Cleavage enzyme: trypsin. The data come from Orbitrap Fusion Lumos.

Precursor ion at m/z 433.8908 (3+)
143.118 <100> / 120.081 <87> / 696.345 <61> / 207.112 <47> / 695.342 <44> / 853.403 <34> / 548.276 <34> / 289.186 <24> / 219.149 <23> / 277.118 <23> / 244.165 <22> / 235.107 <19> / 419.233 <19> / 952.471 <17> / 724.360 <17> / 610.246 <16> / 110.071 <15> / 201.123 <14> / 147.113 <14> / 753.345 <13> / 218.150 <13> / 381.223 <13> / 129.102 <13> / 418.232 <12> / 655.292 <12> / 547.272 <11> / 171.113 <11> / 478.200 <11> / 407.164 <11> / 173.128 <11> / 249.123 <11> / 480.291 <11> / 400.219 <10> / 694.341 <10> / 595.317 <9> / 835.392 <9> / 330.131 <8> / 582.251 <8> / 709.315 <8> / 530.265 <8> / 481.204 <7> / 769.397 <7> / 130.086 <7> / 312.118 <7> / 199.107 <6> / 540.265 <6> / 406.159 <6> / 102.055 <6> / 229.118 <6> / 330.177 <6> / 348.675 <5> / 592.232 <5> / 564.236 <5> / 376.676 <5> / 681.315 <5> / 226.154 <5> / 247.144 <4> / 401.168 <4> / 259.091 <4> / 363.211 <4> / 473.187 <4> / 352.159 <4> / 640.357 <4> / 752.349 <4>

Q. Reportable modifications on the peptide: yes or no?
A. No modification to report.

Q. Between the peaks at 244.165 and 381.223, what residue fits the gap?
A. The peaks are 137.058 apart, matching histidine (H) with residue mass 137.059.

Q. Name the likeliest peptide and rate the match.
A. ISFVEEDVHPK
How sure: almost certain

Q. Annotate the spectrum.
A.
  147.113 y1
  244.165 y2
  381.223 y3
  480.291 y4
  595.317 y5
  724.360 y6
  853.403 y7
  952.471 y8
  201.123 b2
  129.102 y1-H2O
  130.086 y1-NH3
  226.154 y2-H2O
  363.211 y3-H2O
  835.392 y7-H2O
  330.177 b3-H2O
  173.128 a2
  352.159 internal-DVH
  473.187 internal-VEED
  481.204 internal-EDVH
  102.055 Imm-E
  110.071 Imm-H
  120.081 Imm-F